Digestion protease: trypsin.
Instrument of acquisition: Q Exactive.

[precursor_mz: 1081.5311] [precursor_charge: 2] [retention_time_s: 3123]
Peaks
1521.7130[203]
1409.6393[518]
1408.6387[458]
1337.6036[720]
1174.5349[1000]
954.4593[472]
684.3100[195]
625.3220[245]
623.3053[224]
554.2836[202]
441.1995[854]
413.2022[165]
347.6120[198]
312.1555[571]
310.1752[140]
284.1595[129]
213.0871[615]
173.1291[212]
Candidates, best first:
1) SLPDVEIAYGYGNVSDTAYK	strong, 90%
Chemical formula: C97H144N22O34
Calculated monoisotopic mass: 2161.0215 Da
Precursor error: +12.1 ppm
Matched intensity: 95%
Cleavages seen: 8 of 19
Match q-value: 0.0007
Observed mass: 2161.048 Da
What each peak is: 310.1752 y2, 684.3100 y6, 954.4593 y9, 1174.5349 y11, 1337.6036 y12, 1408.6387 y13, 1521.7130 y14, 413.2022 b4, 623.3053 b6-H2O, 173.1291 a2, 213.0871 int. PD, 312.1555 int. PDV, 441.1995 int. PDVE, 554.2836 int. PDVEI, 625.3220 int. PDVEIA, 1409.6393 y13 M+1